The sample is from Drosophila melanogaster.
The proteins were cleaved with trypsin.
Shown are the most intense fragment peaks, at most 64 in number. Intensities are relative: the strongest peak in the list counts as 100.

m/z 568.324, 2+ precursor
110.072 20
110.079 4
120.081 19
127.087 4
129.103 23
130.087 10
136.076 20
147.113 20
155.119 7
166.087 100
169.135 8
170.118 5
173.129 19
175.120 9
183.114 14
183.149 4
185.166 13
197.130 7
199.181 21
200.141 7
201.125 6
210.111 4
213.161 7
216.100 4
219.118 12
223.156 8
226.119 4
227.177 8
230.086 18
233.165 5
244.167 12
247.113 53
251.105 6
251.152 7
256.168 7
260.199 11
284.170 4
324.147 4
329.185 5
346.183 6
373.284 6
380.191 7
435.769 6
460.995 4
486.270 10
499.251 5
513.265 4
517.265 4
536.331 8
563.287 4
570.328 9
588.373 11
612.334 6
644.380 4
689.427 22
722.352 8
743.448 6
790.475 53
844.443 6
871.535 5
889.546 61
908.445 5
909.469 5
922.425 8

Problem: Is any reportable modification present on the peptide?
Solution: Yes. Present: oxidation on M2.

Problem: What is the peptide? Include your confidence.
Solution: VM(ox)VTTGGTILK 0.99

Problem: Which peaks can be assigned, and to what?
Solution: [(889.55, "y9"), (790.48, "y8"), (247.11, "b2"), (129.10, "y1-H2O"), (689.43, "y7"), (147.11, "y1"), (183.11, "b2-CH4SO"), (219.12, "a2"), (260.20, "y2"), (588.37, "y6"), (130.09, "y1-NH3"), (536.33, "p-CH4SO²⁺"), (373.28, "y3"), (346.18, "b3"), (871.54, "y9-H2O"), (329.19, "internal-GGTI"), (216.10, "internal-TGG")]

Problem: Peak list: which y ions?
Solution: y1, y2, y3, y6, y7, y8 and y9.

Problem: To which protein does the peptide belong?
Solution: ATP-dependent RNA helicase me31b (me31B, P23128), residues 157 to 167.